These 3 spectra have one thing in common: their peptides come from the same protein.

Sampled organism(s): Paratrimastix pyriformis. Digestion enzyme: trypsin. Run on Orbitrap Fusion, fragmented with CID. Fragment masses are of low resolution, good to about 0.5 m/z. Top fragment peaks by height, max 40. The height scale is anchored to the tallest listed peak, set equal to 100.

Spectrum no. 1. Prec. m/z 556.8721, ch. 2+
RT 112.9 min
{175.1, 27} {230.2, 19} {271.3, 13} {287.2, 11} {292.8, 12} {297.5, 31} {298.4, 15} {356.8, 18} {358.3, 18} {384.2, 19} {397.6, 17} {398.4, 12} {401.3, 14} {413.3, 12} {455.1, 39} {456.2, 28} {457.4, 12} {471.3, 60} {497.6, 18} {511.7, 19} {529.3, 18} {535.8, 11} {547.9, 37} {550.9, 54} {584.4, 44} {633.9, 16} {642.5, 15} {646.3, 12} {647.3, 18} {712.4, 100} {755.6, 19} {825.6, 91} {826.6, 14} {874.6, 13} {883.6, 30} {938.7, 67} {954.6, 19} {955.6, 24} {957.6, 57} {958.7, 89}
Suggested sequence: (+229.16)-GALIQLLR [confident, 99%]
Ions assigned:
y1: 175.1
y2-NH3: 271.3
b1: 287.2
b2: 358.3
y3-NH3: 384.2
y3: 401.3
b3: 471.3
y4: 529.3
precursor-H2O 2+: 547.9
b4: 584.4
y5: 642.5
b5: 712.4
y6: 755.6
b6: 825.6
b7: 938.7

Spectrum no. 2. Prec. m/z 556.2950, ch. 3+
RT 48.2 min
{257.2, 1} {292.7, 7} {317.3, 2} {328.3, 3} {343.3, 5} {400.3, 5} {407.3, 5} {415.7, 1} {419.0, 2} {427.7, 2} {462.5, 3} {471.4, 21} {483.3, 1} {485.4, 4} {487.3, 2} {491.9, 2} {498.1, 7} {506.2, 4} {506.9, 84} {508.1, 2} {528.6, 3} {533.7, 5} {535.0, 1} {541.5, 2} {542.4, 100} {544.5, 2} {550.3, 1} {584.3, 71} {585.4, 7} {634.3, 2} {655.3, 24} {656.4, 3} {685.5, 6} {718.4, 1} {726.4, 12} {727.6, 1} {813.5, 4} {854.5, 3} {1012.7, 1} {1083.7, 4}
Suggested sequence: (+229.16)-SPAAEQQAAPSPAGR [confident, 99%]
Ions assigned:
y6 2+: 292.7
y7 2+: 328.3
y4: 400.3
b6 2+: 407.3
y9 2+: 427.7
b7-H2O 2+: 462.5
b7 2+: 471.4
b3: 485.4
y5: 487.3
y10 2+: 491.9
b8 2+: 506.9
b9 2+: 542.4
y6: 584.3
y6 isotope: 585.4
y7: 655.3
y7 isotope: 656.4
b5: 685.5
y8: 726.4
y8 isotope: 727.6
b6: 813.5
y9: 854.5
b8: 1012.7
b9: 1083.7

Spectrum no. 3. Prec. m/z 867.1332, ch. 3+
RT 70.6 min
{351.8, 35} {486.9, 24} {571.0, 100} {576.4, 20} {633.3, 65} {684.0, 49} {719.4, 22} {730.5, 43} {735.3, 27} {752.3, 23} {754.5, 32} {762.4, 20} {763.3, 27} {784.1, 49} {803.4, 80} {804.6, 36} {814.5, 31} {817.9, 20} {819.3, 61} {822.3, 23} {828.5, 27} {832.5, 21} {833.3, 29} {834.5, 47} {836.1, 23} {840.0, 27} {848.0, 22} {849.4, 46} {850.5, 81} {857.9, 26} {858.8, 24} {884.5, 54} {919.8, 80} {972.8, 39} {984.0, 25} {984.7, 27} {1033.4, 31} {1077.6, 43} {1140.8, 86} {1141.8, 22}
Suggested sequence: (+229.16)-K(+229.16)DAQAPAPEAEAEAEGEAK(+229.16) [confident, 99%]
Ions assigned:
b2 2+: 351.8
b5 2+: 486.9
b7 2+: 571.0
y3: 576.4
y4: 633.3
b9 2+: 684.0
b10 2+: 719.4
y12 2+: 730.5
y5: 762.4
b11 2+: 784.1
y14 2+: 814.5
b12 2+: 819.3
y6: 833.3
b14 2+: 919.8
b15 2+: 984.0
y8: 1033.4

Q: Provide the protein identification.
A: Nucleolar GTP-binding protein 2 (PAPYR_4925, A0ABQ8UL22).

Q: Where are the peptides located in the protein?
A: GALIQLLR (308-315), KDAQAPAPEAEAEAEGEAK (519-537), SPAAEQQAAPSPAGR (885-899).

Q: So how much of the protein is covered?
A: The coverage comes to 42 of 923 residues, or 5%.